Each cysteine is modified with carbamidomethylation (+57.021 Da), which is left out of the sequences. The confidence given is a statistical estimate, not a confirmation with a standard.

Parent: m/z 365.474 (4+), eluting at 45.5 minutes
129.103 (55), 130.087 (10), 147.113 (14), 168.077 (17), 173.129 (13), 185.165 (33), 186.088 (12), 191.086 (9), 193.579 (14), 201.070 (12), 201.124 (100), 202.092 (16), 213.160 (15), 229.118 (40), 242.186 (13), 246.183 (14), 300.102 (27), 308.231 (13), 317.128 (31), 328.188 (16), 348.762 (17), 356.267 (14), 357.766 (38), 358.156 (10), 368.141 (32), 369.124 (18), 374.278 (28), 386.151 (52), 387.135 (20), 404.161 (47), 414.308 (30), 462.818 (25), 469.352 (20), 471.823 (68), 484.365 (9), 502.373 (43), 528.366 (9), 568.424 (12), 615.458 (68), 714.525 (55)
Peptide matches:
- QGMSLDIVLKKVK (99%)
PTMs: none | Chemical formula: C65H119N17O18S | Monoisotopic mass: 1457.8640 Da | Cleavages seen: 11 of 12 | Protein match: PRKCA-binding protein (PICK1, Q9NRD5) | Position in protein: 110-122 | Order taken from the database: Q1-G2
Marked peaks:
m/z 201.124: SL internal
m/z 615.458: y5
m/z 471.823: y8^2+
m/z 129.103: y1-H2O
m/z 714.525: y6
m/z 386.151: b4-H2O
m/z 404.161: b4
m/z 502.373: y4
m/z 229.118: LD internal
m/z 357.766: y6^2+
m/z 185.165: IV-CO internal
m/z 317.128: b3
m/z 414.308: y7^2+
m/z 374.278: y3
m/z 300.102: b3-NH3
m/z 462.818: y8-H2O^2+
m/z 387.135: b4-NH3
m/z 469.352: VLKK internal
m/z 168.077: b2-H2O
m/z 328.188: DIV internal
m/z 213.160: IV internal
m/z 147.113: y1
m/z 246.183: y2
m/z 356.267: y3-H2O
m/z 173.129: SL-CO internal
m/z 242.186: LK internal
m/z 308.231: y5^2+
m/z 186.088: b2
m/z 130.087: y1-NH3
m/z 528.366: y9^2+
m/z 484.365: y4-H2O

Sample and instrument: Source organism: Homo sapiens. The digestion used trypsin. Precursors were fragmented using HCD.